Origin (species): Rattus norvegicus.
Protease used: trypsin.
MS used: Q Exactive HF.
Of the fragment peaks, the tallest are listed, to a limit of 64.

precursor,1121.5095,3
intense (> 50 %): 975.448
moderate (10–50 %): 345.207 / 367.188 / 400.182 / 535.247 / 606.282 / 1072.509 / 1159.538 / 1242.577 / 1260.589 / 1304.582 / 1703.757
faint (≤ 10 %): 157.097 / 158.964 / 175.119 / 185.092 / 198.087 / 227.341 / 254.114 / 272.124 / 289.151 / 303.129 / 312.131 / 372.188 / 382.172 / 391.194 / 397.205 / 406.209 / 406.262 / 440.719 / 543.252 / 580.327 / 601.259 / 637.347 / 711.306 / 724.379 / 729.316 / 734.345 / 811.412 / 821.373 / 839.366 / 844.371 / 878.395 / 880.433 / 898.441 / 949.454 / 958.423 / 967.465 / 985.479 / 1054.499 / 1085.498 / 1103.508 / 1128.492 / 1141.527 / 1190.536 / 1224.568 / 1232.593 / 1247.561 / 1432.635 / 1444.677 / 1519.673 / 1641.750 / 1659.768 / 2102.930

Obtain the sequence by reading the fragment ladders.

The neutral mass of the precursor (m/z 1121.5095, 3+) is 3361.507 Da.

y ladder, starting at 19.018 for water plus a proton, read from the C-terminus:
y1 175.119: +156.101 = R
y3 391.194: +216.075 = a gap that fits D + T, or E + S (order open)
y5 535.247: +144.053 = a gap that fits G + S (order open)
y6 606.282: +71.035 = A
y7 734.345: +128.063 = Q
y8 821.373: +87.028 = S
y9 878.395: +57.022 = G
y10 975.448: +97.053 = P
y11 1103.508: +128.060 = Q
y12 1190.536: +87.028 = S
y13 1247.561: +57.025 = G
y14 1304.582: +57.021 = G
y15 1432.635: +128.053 = Q
y16 1519.673: +87.038 = S
y18 1703.757: +184.084 = a gap that fits P + S (order open)
y(n) 2102.930: +399.173 = a gap that this step does not resolve
Remainder from the last y ion to MH+: 1259.58 = a gap that this step does not resolve

b ladder as read from the N-terminus, with a proton (1.007) as the base:
b1 406.262: +405.255 = T with the terminal +304.21
b3 580.327: +174.065 = perhaps S + S
b4 637.347: +57.020 = G
b5 724.379: +87.032 = S
b6 811.412: +87.033 = S
b7 898.441: +87.029 = S
b8 985.479: +87.038 = S
b9 1072.509: +87.030 = S
b10 1159.538: +87.029 = S
b11 1260.589: +101.051 = T
b13 1444.677: +184.088 = a gap that fits P + S (order open)
b15 1659.768: +215.091 = a gap that fits N + T, or Q + S (order open)

What the steps support is [TMTpro]-T<174.065>GSSSSSST<184.088><215.091><184.084>SQGGSQPGSQA<144.053><216.075>R; they leave the rest open.

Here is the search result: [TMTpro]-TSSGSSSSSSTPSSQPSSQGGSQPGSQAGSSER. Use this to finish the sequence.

- SS: calculated 174.064, observed 174.065
- PS: calculated 184.085, observed 184.088
- SQ: calculated 215.091, observed 215.091
- PS: calculated 184.085, observed 184.084
- GS: calculated 144.053, observed 144.053
- SE: calculated 216.075, observed 216.075
Calculated mass 3361.506 Da; observed 3361.507 Da.

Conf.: confident, 99%
Annotated peaks: 975.448 = y10 | 1703.757 = y18 | 1260.589 = b11 | 1304.582 = y14 | 1072.509 = b9 | 1242.577 = b11-H2O | 606.282 = y6 | 1159.538 = b10 | 400.182 = internal PSSQ | 535.247 = y5 | 2102.930 = y22 | 1659.768 = b15 | 898.441 = b7 | 724.379 = b5 | 1247.561 = y13 | 967.465 = b8-H2O | 1103.508 = y11 | 985.479 = b8 | 1141.527 = b10-H2O | 175.119 = y1 | 1190.536 = y12 | 185.092 = internal PS | 958.423 = y10-NH3 | 1232.593 = a11 | 811.412 = b6 | 878.395 = y9 | 734.345 = y7 | 391.194 = y3 | 254.114 = internal PSS-H2O | 1519.673 = y16 | 637.347 = b4 | 1444.677 = b13 | 821.373 = y8 | 1432.635 = y15 | 157.097 = internal PS-CO | 1641.750 = b15-H2O | 1054.499 = b9-H2O | 406.262 = b1 | 580.327 = b3 | 880.433 = b7-H2O | 272.124 = internal PSS | 1085.498 = y11-H2O | 543.252 = y11-H2O²⁺ | 303.129 = internal SSQ